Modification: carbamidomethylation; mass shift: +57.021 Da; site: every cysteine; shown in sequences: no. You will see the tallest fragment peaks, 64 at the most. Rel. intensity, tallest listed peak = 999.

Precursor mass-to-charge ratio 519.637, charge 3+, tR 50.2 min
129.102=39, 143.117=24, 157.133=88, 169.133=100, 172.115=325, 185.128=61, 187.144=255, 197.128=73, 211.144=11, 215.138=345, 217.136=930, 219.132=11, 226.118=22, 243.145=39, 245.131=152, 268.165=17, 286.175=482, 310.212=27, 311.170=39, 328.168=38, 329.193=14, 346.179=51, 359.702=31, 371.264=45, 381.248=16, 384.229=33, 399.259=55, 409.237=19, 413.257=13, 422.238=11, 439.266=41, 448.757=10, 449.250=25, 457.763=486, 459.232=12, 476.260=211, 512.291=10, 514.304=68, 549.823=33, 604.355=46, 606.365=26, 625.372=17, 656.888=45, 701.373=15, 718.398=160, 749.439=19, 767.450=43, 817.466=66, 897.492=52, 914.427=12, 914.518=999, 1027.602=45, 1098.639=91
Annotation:
  157.13 LA-CO internal
  169.13 PV-CO internal
  185.13 LA internal
  187.14 IT-CO internal
  197.13 PV internal
  211.14 IP internal
  215.14 IT internal
  217.14 a_2+
  243.15 NK internal
  245.13 b_2+
  268.17 TLA-H2O internal
  286.18 TLA internal
  310.21 IPV internal
  311.17 PVN internal
  328.17 b_3-H2O+
  346.18 b_3+
  359.70 y_6++
  381.25 AIPV internal
  399.26 ITLA internal
  409.24 y_7++
  439.27 PVNK internal
  449.25 y_8-NH3++
  457.76 y_8++
  459.23 y_4-NH3+
  476.26 y_4+
  512.29 b_5-H2O+
  514.30 y_9++
  549.82 y_10++
  604.36 y_5+
  606.37 y_11++
  625.37 b_6-H2O+
  656.89 y_12++
  701.37 y_6-NH3+
  718.40 y_6+
  817.47 y_7+
  897.49 y_8-NH3+
  914.52 y_8+
  1027.60 y_9+
  1098.64 y_10+
Top hit: MITLAIPVNKPGRF (high)
Elemental formula: C72H121N19O17S | Share of listed intensity explained: 89% | Bonds covered: 9 of 13 | Observed mass: 1555.889 Da | Order not shown by the fragments: M1-I2, P11-F14

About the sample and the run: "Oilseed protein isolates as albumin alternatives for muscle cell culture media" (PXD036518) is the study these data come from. Sample conditions: organism: Glycine max; material: soybean protein isolate; extract: alkaline extraction, acid precipitation, soluble at pH 7.2, ultrafiltration 3 kDa. Cleaved with trypsin. Spectra from Orbitrap Exploris 480, fragmentation method HCD.